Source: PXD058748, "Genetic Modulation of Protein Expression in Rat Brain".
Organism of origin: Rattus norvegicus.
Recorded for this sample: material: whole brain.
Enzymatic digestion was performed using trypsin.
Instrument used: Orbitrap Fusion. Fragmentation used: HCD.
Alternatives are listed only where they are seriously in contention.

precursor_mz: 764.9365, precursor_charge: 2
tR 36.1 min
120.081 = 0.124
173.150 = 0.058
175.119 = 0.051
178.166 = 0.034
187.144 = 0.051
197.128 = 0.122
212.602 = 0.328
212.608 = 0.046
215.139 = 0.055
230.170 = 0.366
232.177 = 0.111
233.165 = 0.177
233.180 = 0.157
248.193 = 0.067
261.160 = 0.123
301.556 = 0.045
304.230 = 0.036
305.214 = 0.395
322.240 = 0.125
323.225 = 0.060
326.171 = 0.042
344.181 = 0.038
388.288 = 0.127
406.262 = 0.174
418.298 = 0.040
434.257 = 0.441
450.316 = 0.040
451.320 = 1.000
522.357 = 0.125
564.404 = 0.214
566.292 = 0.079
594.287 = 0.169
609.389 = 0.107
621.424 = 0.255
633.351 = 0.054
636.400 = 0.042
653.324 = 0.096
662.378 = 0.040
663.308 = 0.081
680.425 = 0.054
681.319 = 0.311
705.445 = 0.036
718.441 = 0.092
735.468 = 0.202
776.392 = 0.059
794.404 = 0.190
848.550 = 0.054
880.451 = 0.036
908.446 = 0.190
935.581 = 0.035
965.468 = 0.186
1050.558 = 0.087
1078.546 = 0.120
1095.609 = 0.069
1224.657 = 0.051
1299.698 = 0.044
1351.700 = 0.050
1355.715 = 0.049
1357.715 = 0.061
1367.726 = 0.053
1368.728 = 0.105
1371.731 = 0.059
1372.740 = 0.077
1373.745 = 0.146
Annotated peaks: y1 at 451.320; b1 at 434.257; whole tag at 305.214; b3 at 681.319; y3 at 621.424; y2 at 564.404; y4 at 735.468; b5 at 908.446; b4 at 794.404; b6 at 965.468; a1 at 406.262; b2 at 594.287; b7 at 1078.546; a3 at 653.324; y4-NH3 at 718.441; a7 at 1050.558; b3-H2O at 663.308; a2 at 566.292; y7 at 1095.609; b4-H2O at 776.392; y5 at 848.550; a5 at 880.451; y6 at 935.581
First choice: (+304.21)-EC(+57.02)SINGLK(+304.21) - 0.99
Modified residues: a TMTpro tag on the N-terminus, carbamidomethylation on C2 and a TMTpro tag on K8 | Molecular formula: C53[13C]14H115N13[15N]4O20S | Mass error: +0.5 ppm | Protein: Phospholipid-transporting ATPase (Atp11b, A0A8I6ATU1) | Organism: Rattus norvegicus | Precursor neutral mass: 1527.858 Da